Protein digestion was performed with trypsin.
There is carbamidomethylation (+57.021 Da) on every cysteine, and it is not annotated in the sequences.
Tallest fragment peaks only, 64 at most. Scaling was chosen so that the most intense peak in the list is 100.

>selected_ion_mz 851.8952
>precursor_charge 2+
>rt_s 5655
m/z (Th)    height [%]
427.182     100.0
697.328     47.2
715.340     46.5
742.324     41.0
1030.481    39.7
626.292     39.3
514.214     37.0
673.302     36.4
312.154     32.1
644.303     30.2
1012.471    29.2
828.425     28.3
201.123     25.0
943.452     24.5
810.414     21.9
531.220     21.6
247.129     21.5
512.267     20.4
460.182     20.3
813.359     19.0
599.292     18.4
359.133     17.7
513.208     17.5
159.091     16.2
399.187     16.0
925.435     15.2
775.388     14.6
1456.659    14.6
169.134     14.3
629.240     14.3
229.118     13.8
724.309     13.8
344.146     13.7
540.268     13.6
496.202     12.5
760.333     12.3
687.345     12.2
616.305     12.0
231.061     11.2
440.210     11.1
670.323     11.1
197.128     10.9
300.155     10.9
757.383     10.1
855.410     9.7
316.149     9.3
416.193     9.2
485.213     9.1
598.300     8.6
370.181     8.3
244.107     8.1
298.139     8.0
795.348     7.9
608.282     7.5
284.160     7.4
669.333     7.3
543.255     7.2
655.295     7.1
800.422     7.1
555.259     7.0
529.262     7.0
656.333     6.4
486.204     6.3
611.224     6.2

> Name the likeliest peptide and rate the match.
ATGWDLALDSPVDDID, probability 99%

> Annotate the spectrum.
159.091 immonium W | 169.134 int. PV-CO | 197.128 int. PV | 229.118 y2-H2O+ | 231.061 int. DD | 244.107 int. GW | 247.129 y2+ | 284.160 int. SPV | 298.139 int. LDS-H2O | 300.155 int. DLA | 312.154 int. PVD | 316.149 int. LDS | 344.146 y3-H2O+ | 359.133 int. GWD | 399.187 int. DSPV | 416.193 b4+ | 427.182 int. PVDD | 460.182 int. TGWD | 513.208 b5-H2O+ | 531.220 b5+ | 540.268 int. PVDDI | 616.305 a6+ | 626.292 b6-H2O+ | 644.303 b6+ | 655.295 y6-H2O+ | 673.302 y6+ | 687.345 a7+ | 697.328 b7-H2O+ | 715.340 b7+ | 742.324 y7-H2O+ | 760.333 y7+ | 810.414 b8-H2O+ | 828.425 b8+ | 925.435 b9-H2O+ | 943.452 b9+ | 1012.471 b10-H2O+ | 1030.481 b10+ | 1456.659 b14+

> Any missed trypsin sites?
None present.